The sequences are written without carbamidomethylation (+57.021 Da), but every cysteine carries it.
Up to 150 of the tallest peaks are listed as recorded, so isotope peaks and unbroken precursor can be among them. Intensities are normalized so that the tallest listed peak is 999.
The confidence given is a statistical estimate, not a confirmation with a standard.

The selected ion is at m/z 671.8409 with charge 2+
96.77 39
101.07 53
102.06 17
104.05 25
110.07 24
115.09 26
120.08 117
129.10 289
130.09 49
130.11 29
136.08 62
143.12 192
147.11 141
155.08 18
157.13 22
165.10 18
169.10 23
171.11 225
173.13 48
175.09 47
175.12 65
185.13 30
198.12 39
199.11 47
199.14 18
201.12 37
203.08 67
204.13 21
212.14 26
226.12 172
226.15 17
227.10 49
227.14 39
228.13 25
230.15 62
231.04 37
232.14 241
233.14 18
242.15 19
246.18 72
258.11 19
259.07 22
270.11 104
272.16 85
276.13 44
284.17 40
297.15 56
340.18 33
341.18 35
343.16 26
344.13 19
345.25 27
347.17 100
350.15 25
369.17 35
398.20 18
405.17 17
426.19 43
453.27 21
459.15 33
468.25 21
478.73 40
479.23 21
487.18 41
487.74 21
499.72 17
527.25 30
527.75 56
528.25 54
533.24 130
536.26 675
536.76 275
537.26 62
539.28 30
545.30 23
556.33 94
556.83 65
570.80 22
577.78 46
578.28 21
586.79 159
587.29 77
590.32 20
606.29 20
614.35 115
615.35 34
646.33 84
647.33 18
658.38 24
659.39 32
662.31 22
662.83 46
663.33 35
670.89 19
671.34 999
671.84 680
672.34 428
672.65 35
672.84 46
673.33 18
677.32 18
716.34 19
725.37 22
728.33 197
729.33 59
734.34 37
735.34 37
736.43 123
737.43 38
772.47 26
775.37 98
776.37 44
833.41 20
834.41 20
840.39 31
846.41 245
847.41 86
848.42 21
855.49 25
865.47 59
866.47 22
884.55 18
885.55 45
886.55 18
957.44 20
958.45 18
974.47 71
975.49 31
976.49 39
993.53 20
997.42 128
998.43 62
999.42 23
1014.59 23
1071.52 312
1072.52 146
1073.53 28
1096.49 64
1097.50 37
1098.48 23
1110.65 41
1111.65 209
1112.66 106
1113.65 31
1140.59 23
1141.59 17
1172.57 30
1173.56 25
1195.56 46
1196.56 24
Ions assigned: [(101.07, "Q immonium"), (102.06, "E immonium"), (104.05, "M immonium"), (110.07, "H immonium"), (120.08, "F immonium"), (129.10, "y1-H2O"), (130.09, "y1-NH3"), (130.11, "y1-H2O iso1"), (147.11, "y1"), (175.09, "a2"), (203.08, "b2"), (284.17, "y2"), (350.15, "b3"), (570.80, "y9++"), (662.83, "parent-H2O++"), (663.33, "parent-H2O++ iso1"), (671.84, "parent++"), (672.34, "parent++ iso1"), (672.84, "parent++ iso2"), (736.43, "y6"), (737.43, "y6 iso1"), (865.47, "y7"), (866.47, "y7 iso1"), (976.49, "y8-NH3"), (993.53, "y8"), (1140.59, "y9"), (1141.59, "y9 iso1")]
Peptide matches:
  MAFQEPELLHK [90%]
Chemical formula: C61H95N15O17S
Calculated monoisotopic mass: 1341.6751 Da
Intensity explained: 23%
Bond coverage: 6 of 10
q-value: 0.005
Order not fixed by the main ion series: M1-A2, P6-L9

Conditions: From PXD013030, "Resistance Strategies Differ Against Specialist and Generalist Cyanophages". Recorded for this sample: organism: Synechococcus; treatment: cyanophage infection. Peptides were produced with trypsin as the protease. Instrument: Q Exactive (fragmentation by HCD).